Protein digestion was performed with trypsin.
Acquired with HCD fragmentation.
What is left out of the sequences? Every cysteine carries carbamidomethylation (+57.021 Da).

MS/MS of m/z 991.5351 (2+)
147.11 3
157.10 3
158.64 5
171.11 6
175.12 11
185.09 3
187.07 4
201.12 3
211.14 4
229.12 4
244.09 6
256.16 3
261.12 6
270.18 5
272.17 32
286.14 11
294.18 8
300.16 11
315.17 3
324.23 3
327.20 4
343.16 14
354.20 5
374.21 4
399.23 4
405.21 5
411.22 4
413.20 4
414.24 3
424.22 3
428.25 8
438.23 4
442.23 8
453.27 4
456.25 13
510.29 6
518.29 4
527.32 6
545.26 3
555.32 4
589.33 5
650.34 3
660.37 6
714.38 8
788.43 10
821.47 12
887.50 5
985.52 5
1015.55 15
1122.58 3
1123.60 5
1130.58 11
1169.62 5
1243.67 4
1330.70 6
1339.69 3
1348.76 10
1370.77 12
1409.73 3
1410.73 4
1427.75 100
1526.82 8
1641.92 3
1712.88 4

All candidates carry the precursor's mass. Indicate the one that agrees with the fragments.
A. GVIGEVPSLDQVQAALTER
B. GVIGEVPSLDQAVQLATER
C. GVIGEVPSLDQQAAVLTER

The answer is A. Looking at matched b and y ions, we get 20 for A, 17 for B and 17 for C.

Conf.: 0.99
Assigned peaks: 157.10 b2 | 171.11 IG internal | 175.12 y1 | 185.09 PS internal | 187.07 GE internal | 201.12 SL internal | 229.12 EV internal | 244.09 DQ internal | 256.16 AAL internal | 270.18 b3 | 286.14 GEV internal | 300.16 IGE internal | 327.20 b4 | 343.16 DQV internal | 399.23 VIGE internal | 405.21 y3 | 413.20 EVPS internal | 428.25 a5 | 438.23 b5-H2O | 456.25 b5 | 518.29 y4 | 527.32 a6 | 555.32 b6 | 589.33 y5 | 660.37 y6 | 714.38 y13^2+ | 788.43 y7 | 887.50 y8 | 1015.55 y9 | 1130.58 y10 | 1243.67 y11 | 1330.70 y12 | 1409.73 y13-H2O | 1410.73 y13-NH3 | 1427.75 y13 | 1526.82 y14 | 1712.88 y16